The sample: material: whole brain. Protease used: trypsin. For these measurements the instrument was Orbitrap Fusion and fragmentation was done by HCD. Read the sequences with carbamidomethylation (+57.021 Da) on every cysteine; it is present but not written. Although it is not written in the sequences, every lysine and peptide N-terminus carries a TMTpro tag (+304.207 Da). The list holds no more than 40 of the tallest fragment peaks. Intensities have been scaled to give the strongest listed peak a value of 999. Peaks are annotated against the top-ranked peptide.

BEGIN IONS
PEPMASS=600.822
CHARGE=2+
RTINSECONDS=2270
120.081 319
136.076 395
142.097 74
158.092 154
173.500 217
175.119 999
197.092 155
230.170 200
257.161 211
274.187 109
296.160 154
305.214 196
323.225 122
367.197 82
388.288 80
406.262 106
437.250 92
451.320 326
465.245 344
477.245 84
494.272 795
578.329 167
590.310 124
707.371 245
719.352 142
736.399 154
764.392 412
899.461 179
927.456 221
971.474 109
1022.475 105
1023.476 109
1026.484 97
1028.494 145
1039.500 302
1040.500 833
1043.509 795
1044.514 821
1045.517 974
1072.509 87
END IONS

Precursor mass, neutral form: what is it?
The expression (m/z − 1.00728) × 2 evaluates to 1199.629 Da.

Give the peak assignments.
Y immonium = 136.08; y1-NH3 = 158.09; y1 = 175.12; y2-NH3 = 257.16; y2 = 274.19; intact tag = 305.21; y3 = 437.25; b1 = 465.25; y4-NH3 = 477.25; y4 = 494.27; b2 = 578.33; b3 = 707.37; y6 = 736.40; b4 = 764.39; a5 = 899.46; b5 = 927.46

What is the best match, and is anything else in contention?
  CLEGYVR (prob. 99%)